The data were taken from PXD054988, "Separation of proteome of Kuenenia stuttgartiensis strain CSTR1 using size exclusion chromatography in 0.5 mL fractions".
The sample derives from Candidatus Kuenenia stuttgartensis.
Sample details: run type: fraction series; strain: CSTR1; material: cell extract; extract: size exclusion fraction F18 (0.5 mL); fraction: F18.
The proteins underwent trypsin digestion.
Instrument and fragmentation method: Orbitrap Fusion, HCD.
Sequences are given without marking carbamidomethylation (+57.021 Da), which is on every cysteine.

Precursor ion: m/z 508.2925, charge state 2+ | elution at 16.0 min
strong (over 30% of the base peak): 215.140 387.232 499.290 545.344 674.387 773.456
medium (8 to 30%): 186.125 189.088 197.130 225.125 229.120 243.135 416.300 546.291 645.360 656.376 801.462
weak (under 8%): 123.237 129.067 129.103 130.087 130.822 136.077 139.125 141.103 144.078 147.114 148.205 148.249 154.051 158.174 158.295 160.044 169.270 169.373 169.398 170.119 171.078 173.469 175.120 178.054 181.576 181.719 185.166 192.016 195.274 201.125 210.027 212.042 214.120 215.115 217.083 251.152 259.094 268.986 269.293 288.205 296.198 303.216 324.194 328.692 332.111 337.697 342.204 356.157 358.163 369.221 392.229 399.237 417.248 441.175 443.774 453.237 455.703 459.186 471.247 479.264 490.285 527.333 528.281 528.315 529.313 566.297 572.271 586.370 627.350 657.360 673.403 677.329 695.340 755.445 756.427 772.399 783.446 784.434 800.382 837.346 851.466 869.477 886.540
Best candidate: EIVEEIRK (very strong, 99%)
Modifications: none
Monoisotopic mass: 1014.5710 Da
Precursor mass error: -0.5 ppm
Share of listed intensity explained: 72%
Backbone bonds with an ion: 7 of 7
Measured neutral mass: 1014.570 Da
Stretches of unproven order: none
Fragment assignments: {"y1": 147.11, "y2": 303.22, "y3": 416.30, "y4": 545.34, "y5": 674.39, "y5 2+": 337.70, "y6": 773.46, "y6 2+": 387.23, "y7": 886.54, "y7 2+": 443.77, "b2": 243.14, "b3": 342.20, "b4": 471.25, "b7": 869.48, "y1-H2O": 129.10, "y1-NH3": 130.09, "y4-H2O": 527.33, "y4-NH3": 528.32, "y5-H2O": 656.38, "y5-NH3": 657.36, "y5-H2O 2+": 328.69, "y6-H2O": 755.45, "y6-NH3": 756.43, "b2-H2O": 225.13, "b3-H2O": 324.19, "b4-H2O": 453.24, "b7-H2O": 851.47, "a2": 215.14, "prec-H2O 2+": 499.29, "internal VE-CO": 201.13, "internal VE": 229.12, "internal EE": 259.09, "internal VEE": 358.16, "internal EIR": 399.24, "internal EEIR": 528.28}
Probable second peptide in the scan: SEDIIHSES/2 at m/z 508.73, with b2 217.08, b3 332.11, y4 459.19, y5 572.27, b6 695.34, y7 800.38